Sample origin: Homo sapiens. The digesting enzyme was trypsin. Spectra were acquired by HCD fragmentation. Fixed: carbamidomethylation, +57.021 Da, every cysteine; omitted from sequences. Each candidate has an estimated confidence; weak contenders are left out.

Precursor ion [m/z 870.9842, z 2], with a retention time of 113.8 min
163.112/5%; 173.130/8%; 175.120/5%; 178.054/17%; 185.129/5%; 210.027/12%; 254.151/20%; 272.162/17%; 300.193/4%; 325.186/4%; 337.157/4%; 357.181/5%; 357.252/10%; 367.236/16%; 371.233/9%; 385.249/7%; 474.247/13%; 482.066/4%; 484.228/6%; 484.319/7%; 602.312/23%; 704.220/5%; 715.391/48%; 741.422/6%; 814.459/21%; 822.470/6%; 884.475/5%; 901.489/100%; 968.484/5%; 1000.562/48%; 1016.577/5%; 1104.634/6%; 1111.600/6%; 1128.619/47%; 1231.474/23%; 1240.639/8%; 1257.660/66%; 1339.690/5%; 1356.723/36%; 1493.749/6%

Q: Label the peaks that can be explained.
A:
175.120 y1 +R
474.247 y4 +NQG
602.312 y5 +Q
715.391 y6 +L
814.459 y7 +V
901.489 y8 +S
1000.562 y9 +V
1128.619 y10 +Q
1257.660 y11 +E
1356.723 y12 +V
185.129 b2 +LA
272.162 b3 +S
385.249 b4 +I
484.319 b5 +V
741.422 b7 +EQ
884.475 y8-NH3
1111.600 y10-NH3
1240.639 y11-NH3
1339.690 y12-NH3
254.151 b3-H2O
367.236 b4-H2O
822.470 b8-H2O
357.252 a4
300.193 internal-SIV
357.181 internal-VEQ
371.233 internal-ASIV

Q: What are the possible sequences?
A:
- LASIVEQVSVLQNQGR - very high

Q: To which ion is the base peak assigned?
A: The annotation at m/z 901.489 is y8, which stands for the last 8 residues (SVLQNQGR), charge 1+.

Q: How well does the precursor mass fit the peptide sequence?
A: Calc. m/z 870.9838, error +0.5 ppm.